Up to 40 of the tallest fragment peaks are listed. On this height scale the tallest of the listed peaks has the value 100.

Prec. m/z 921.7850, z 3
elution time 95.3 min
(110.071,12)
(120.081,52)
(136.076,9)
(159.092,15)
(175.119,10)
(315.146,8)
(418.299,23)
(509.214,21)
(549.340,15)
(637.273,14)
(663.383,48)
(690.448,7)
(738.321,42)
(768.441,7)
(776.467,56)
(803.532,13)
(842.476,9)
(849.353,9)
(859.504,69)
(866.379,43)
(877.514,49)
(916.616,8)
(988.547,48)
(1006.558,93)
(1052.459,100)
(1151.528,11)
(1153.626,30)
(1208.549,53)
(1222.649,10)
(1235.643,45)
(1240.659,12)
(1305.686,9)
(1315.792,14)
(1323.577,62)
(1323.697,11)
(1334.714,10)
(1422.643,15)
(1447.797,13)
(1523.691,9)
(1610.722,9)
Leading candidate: (+304.21)-IMNLTEFSTVDGVWQTQSC(+57.02)SR 99%
Mods: a TMTpro tag on the N-terminus and carbamidomethylation on C19
Formula: C112[13C]7H188N30[15N]2O39S2
Mass error: +0.1 ppm
Share of listed intensity explained: 86%
Bonds covered: 18 of 20
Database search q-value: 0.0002
Protein match: A-kinase anchor protein SPHKAP (Sphkap, P0C6C0)
Measured neutral mass: 2762.333 Da
Residues the ladder does not order: S18-S20
Ions assigned:
mz,ion
175.119,y(1) +R
509.214,y(4) +SC(+57.02)S
637.273,y(5) +Q
738.321,y(6) +T
866.379,y(7) +Q
1052.459,y(8) +W
1151.528,y(9) +V
1208.549,y(10) +G
1323.577,y(11) +D
1422.643,y(12) +V
1523.691,y(13) +T
1610.722,y(14) +S
418.299,b(1) +(+304.21)-I
549.340,b(2) +M
663.383,b(3) +N
776.467,b(4) +L
877.514,b(5) +T
1006.558,b(6) +E
1153.626,b(7) +F
1240.659,b(8) +S
849.353,y(7)-17
859.504,b(5)-18
988.547,b(6)-18
1222.649,b(8)-18
1323.697,b(9)-18
315.146,int(WQ)
120.081,immonium F
159.092,immonium W

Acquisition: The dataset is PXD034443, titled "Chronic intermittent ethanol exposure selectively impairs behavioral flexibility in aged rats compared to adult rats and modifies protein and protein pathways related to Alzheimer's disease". The analysed material came from Rattus norvegicus. Sample details: material: hippocampus; time: young adult (8 weeks old at start); tmt mix: ethanol gavage and water gavage rats; fraction: 10. Peptides were generated by digestion with trypsin. Data acquired on Q Exactive HF.